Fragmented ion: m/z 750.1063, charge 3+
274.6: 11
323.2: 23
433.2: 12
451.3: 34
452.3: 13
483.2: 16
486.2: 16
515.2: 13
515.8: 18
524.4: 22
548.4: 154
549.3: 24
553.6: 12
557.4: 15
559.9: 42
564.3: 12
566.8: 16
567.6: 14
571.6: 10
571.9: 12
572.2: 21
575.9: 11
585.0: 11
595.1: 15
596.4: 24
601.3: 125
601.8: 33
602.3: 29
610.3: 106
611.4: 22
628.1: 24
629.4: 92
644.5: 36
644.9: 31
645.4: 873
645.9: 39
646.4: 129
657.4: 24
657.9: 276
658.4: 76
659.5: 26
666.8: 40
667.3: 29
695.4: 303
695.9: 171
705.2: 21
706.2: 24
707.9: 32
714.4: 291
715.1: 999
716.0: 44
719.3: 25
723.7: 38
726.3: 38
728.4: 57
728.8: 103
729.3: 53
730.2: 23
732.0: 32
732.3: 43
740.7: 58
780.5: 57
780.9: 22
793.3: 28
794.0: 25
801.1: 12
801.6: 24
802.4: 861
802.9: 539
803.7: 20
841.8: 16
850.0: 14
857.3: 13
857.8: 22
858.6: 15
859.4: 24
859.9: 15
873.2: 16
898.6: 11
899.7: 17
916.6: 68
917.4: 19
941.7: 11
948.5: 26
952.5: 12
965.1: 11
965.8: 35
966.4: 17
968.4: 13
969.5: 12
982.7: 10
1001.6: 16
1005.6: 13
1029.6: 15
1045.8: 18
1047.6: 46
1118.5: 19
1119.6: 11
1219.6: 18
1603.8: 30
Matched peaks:
  323.2 y3++
  451.3 y1
  452.3 y1 iso1
  548.4 y2
  549.3 y2 iso1
  559.9 b8++
  601.3 y9++ or b9-H2O++
  610.3 b9++
  645.4 y3
  657.9 b10-H2O++
  695.4 b11++
  802.4 b13++
  859.4 y5
  916.6 y6
  917.4 y6 iso1
  948.5 b6
  1047.6 b7
  1603.8 b13
Best hit: (+304.21)-EQVDATVATLGITPPK(+304.21)
Estimated probability: 99%
Modified residues: a TMTpro tag on the N-terminus and a TMTpro tag on K16
Chemical formula: C88[13C]14H172N20[15N]4O31
Error: -0.0 ppm
Bond coverage: 9 of 15
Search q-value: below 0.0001
Protein match: Helicase-like (KY5_6034, A0A291QHH6)
Location: 750-765
Organism: Streptomyces formicae

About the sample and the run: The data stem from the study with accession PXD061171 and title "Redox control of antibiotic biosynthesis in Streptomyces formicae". Organism of origin: Streptomyces formicae. Experimental condition: material: whole-cell biomass; medium: SFM agar; time: 5 days growth. Protease: trypsin. The measurements used Orbitrap Eclipse as the mass spectrometer and CID for fragmentation. Fragment m/z values are accurate only to about 0.5.